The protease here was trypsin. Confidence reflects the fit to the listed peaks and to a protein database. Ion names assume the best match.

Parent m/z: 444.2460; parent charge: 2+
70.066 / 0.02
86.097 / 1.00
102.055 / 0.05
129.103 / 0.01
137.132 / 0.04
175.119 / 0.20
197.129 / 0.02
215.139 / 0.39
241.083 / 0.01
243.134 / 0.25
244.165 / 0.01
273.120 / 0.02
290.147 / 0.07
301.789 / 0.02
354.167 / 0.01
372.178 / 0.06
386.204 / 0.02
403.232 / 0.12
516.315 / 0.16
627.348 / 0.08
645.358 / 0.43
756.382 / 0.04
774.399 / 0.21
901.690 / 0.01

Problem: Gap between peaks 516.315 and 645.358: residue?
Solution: The difference is 129.043, which corresponds to glutamate (E), residue mass 129.043.

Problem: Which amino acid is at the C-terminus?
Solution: R = arginine.

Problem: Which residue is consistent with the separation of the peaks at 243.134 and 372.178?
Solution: Taking the difference yields 129.044, in agreement with glutamate (E), residue mass 129.043.

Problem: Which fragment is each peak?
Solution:
y_1	175.119
y_2	290.147
y_3	403.232
y_4	516.315
y_5	645.358
y_6	774.399
b_2	243.134
b_3	372.178
y_2-NH3	273.120
y_3-NH3	386.204
y_5-H2O	627.348
b_3-H2O	354.167
a_2	215.139
immonium L/I	86.097
immonium E	102.055

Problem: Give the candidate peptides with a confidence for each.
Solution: IEELIDR [0.99]

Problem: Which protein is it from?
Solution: Citrate synthase (SMACR_02401, A0A8S8ZFM5), residues 156 to 162.

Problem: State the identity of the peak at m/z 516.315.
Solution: m/z 516.315 represents y_4, namely the last 4 residues (LIDR), charge 1+.

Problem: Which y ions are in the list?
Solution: y1, y2, y3, y4, y5 and y6.